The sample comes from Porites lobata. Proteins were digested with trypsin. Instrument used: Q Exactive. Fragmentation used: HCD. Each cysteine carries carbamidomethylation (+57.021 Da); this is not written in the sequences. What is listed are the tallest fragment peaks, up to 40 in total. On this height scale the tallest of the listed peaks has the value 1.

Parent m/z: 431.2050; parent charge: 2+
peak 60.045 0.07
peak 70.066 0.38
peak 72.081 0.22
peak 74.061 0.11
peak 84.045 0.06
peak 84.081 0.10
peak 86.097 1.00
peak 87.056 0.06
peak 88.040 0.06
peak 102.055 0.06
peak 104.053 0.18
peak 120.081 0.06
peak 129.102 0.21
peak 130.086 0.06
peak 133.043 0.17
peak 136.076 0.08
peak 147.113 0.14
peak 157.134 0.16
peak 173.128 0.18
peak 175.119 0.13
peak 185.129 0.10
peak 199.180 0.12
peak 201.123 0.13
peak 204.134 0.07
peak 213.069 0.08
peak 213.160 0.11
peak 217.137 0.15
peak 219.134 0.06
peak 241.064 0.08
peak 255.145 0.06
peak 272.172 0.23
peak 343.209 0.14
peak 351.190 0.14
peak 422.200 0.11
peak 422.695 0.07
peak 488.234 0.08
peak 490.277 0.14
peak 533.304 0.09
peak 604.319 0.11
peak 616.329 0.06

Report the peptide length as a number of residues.
7 residues.

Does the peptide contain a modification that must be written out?
No, none to report.

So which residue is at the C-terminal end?
R = arginine.

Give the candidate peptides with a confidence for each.
CPNFAPR
Assignment confidence: 99%
Other candidates: n/a

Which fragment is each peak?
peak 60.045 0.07 n/a
peak 70.066 0.38 immonium P
peak 72.081 0.22 n/a
peak 74.061 0.11 n/a
peak 84.045 0.06 n/a
peak 84.081 0.10 n/a
peak 86.097 1.00 n/a
peak 87.056 0.06 immonium N
peak 88.040 0.06 n/a
peak 102.055 0.06 n/a
peak 104.053 0.18 n/a
peak 120.081 0.06 immonium F
peak 129.102 0.21 n/a
peak 130.086 0.06 n/a
peak 133.043 0.17 a1
peak 136.076 0.08 n/a
peak 147.113 0.14 n/a
peak 157.134 0.16 n/a
peak 173.128 0.18 n/a
peak 175.119 0.13 y1
peak 185.129 0.10 n/a
peak 199.180 0.12 n/a
peak 201.123 0.13 n/a
peak 204.134 0.07 n/a
peak 213.069 0.08 n/a
peak 213.160 0.11 n/a
peak 217.137 0.15 n/a
peak 219.134 0.06 n/a
peak 241.064 0.08 n/a
peak 255.145 0.06 y2-NH3
peak 272.172 0.23 y2
peak 343.209 0.14 y3
peak 351.190 0.14 y6++
peak 422.200 0.11 precursor-H2O++
peak 422.695 0.07 precursor-NH3++
peak 488.234 0.08 n/a
peak 490.277 0.14 y4
peak 533.304 0.09 n/a
peak 604.319 0.11 y5
peak 616.329 0.06 n/a